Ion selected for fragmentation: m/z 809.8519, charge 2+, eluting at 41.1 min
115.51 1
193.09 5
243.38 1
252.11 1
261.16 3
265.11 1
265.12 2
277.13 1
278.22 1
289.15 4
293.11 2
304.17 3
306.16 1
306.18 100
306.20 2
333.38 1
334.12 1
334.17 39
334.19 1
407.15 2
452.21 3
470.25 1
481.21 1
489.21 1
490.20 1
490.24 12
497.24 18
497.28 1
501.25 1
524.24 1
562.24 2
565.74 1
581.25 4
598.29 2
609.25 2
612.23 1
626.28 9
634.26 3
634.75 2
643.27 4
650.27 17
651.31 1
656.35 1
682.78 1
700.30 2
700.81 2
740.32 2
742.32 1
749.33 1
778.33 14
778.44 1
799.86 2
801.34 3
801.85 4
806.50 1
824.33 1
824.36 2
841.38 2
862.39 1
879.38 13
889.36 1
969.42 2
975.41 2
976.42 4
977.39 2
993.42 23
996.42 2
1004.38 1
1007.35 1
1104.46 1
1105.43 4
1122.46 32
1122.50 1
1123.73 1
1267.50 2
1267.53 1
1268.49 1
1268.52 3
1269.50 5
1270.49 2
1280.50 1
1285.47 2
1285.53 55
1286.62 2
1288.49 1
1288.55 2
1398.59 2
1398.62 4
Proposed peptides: {"[Carbamidomethyl]-YLYENTQC[Carbamidomethyl]WER": "80%"}
Peak labels:
ion	m/z
a2	306.18
y9	1285.53
b2	334.17
y8	1122.46
y7	993.42
b3	497.24
y4	650.27
y5	778.33
y6	879.38
y3	490.24
b4	626.28
a1	193.09
y8-17	1105.43
prec-17^2 iso1	801.85
y9^2	643.27
y10	1398.62
prec-17^2	801.34
y9-18^2	634.26
y7-18	975.41
b6-17	824.36
b6	841.38
b5	740.32
int. YE-28	265.12
a4	598.29
y9-17^2	634.75
int. YE	293.11
b7	969.42
y9-17	1268.49
y9-18	1267.53
y8-18	1104.46

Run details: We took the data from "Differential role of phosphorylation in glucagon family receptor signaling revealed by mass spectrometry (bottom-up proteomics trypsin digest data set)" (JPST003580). Sampled organism(s): Homo sapiens. Experimental condition: strain: FreeStyle 293-F; material: cells; treatment: GIP (1-42); dose: 1 µM; time: 10 min. Digestion enzyme: trypsin.